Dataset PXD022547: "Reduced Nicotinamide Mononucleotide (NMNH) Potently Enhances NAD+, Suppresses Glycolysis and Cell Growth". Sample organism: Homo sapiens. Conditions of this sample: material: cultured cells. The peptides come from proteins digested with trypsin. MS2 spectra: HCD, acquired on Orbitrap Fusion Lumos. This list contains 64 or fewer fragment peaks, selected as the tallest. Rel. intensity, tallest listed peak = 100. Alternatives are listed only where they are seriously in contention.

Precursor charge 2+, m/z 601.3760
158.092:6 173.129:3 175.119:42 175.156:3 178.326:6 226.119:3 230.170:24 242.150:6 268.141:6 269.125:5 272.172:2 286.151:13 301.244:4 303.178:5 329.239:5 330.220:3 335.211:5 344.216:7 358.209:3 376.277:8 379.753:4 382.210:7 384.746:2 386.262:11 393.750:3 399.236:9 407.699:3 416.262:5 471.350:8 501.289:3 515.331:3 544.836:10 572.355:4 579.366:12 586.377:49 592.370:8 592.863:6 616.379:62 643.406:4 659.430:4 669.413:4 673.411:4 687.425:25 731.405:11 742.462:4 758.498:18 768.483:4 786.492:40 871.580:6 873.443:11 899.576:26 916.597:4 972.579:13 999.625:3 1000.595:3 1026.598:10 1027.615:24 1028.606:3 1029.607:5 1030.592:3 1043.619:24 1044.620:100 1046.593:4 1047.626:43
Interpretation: IK(tmt)DTVLQR
Match confidence: 0.99
Other contenders: none close
Mass error: -1.6 ppm; Order not shown by the fragments: none
Peak labels:
158.092 6 y1-NH3
173.129 3 ?
175.119 42 y1
175.156 3 ?
178.326 6 ?
226.119 3 ?
230.170 24 intact tag
242.150 6 internal LQ
268.141 6 ?
269.125 5 ?
272.172 2 ?
286.151 13 y2-NH3
301.244 4 ?
303.178 5 y2
329.239 5 ?
330.220 3 ?
335.211 5 b4-H2O(2+)
344.216 7 b4(2+)
358.209 3 ?
376.277 8 ?
379.753 4 ?
382.210 7 ?
384.746 2 b5-H2O(2+)
386.262 11 ?
393.750 3 b5(2+)
399.236 9 y3-NH3
407.699 3 ?
416.262 5 y3
471.350 8 b2
501.289 3 ?
515.331 3 y4
544.836 10 y7(2+)
572.355 4 ?
579.366 12 ?
586.377 49 b3
592.370 8 p-H2O(2+)
592.863 6 p-NH3(2+)
616.379 62 y5
643.406 4 ?
659.430 4 a4
669.413 4 b4-H2O
673.411 4 internal K(tmt)DTV
687.425 25 b4
731.405 11 y6
742.462 4 ?
758.498 18 a5
768.483 4 b5-H2O
786.492 40 b5
871.580 6 a6
873.443 11 ?
899.576 26 b6
916.597 4 ?
972.579 13 ?
999.625 3 ?
1000.595 3 ?
1026.598 10 ?
1027.615 24 ?
1028.606 3 ?
1029.607 5 ?
1030.592 3 ?
1043.619 24 ?
1044.620 100 ?
1046.593 4 ?
1047.626 43 ?